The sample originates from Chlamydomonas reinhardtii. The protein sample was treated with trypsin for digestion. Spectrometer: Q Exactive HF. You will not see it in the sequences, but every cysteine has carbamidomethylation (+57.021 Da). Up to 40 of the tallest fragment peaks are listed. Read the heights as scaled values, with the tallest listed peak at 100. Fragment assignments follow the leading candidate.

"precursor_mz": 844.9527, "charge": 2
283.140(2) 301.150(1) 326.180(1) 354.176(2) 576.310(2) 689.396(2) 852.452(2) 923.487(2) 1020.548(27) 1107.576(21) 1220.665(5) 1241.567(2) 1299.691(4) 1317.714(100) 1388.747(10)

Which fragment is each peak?
283.140 -> b4-H2O; 301.150 -> b4; 354.176 -> b5-H2O; 576.310 -> y6; 689.396 -> y7; 852.452 -> y8; 923.487 -> y9; 1020.548 -> y10; 1107.576 -> y11; 1220.665 -> y12; 1299.691 -> y13-H2O; 1317.714 -> y13; 1388.747 -> y14

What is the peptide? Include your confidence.
AGTAAPISPAYLTSAAAR
Certainty: confident, 99%